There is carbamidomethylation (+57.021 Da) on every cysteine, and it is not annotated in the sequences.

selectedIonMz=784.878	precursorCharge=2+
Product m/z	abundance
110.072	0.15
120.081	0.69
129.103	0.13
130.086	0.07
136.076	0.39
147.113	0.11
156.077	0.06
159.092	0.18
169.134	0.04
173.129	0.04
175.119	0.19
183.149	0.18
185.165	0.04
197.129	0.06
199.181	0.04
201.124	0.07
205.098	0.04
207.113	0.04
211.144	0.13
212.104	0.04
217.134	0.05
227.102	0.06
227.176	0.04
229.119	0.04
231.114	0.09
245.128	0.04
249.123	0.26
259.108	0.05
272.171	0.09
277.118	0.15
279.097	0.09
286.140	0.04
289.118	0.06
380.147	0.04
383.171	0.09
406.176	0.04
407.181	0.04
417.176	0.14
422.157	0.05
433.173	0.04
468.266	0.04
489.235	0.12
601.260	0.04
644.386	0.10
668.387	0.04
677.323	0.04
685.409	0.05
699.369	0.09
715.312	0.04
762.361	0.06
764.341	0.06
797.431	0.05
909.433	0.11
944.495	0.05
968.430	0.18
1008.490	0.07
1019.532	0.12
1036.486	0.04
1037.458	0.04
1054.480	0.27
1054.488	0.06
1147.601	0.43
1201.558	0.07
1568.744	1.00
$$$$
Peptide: (+42.01)-TYDWFESIGRPR
ID confidence: 90%
Also possible: none found
Modified residues: acetylation on the N-terminus | Monoisotopic mass: 1567.7419 Da | Matched intensity: 45% | Backbone bonds with an ion: 4 of 11 | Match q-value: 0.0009 | Precursor neutral mass: 1567.741 Da | Stretches of unproven order: T1-D3, W4-E6, S7-R10
Fragment annotation:
m/z 175.119: y1
m/z 272.171: y2
m/z 685.409: y6
m/z 1147.601: y9
m/z 422.157: b3
m/z 468.266: y4-NH3
m/z 668.387: y6-NH3
m/z 797.431: y7-NH3
m/z 944.495: y8-NH3
m/z 289.118: b2-H2O
m/z 1568.744: parent
m/z 120.081: immonium F
m/z 136.076: immonium Y
m/z 159.092: immonium W

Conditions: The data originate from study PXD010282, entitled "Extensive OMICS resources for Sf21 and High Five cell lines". Species in the dataset: Spodoptera frugiperda and Trichoplusia ni. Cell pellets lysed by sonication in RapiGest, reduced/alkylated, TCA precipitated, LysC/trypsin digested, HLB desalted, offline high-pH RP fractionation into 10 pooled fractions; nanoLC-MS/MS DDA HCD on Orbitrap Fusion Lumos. Experimental condition: strain: Sf21; material: cells; extract: tryptic peptides, high pH reversed-phase prefractionated; method: MaxQuant Andromeda peak list, HCD FTMS. The protease here was trypsin. The peak lists were processed by MaxQuant, which moves fragments of known charge to their 1+ m/z.